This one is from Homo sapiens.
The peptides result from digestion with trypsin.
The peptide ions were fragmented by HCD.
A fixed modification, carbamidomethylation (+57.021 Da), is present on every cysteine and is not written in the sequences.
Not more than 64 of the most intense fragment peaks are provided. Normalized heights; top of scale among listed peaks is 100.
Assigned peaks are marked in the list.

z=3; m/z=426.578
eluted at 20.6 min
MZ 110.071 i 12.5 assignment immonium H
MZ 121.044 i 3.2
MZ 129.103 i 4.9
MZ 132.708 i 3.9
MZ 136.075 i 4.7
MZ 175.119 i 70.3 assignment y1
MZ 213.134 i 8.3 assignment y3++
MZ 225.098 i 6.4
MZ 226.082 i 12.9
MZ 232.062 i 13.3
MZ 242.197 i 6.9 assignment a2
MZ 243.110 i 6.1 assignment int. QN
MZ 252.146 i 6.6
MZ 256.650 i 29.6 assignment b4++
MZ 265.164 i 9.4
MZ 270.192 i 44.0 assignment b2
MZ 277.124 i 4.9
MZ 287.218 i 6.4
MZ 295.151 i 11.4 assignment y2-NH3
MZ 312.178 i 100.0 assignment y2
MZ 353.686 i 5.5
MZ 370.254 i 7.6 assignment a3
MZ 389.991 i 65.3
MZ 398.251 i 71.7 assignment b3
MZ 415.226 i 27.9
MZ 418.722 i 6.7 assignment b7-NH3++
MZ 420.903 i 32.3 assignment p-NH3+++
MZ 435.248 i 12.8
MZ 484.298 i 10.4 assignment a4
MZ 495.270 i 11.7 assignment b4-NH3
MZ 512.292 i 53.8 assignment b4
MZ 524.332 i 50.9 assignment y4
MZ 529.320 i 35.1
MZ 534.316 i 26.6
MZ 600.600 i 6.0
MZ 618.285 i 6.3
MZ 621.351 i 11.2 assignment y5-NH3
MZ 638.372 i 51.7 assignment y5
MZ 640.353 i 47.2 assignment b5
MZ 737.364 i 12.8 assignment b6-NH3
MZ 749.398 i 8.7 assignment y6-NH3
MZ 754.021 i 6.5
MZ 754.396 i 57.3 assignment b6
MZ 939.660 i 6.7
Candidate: RIQNQNVIHR
Estimated confidence: secure
Monoisotopic mass: 1276.7113 Da
Matched intensity: 72%
Bond coverage: 8 of 9
Protein's organism: Homo sapiens
Residues whose order the peaks leave open: R1-I2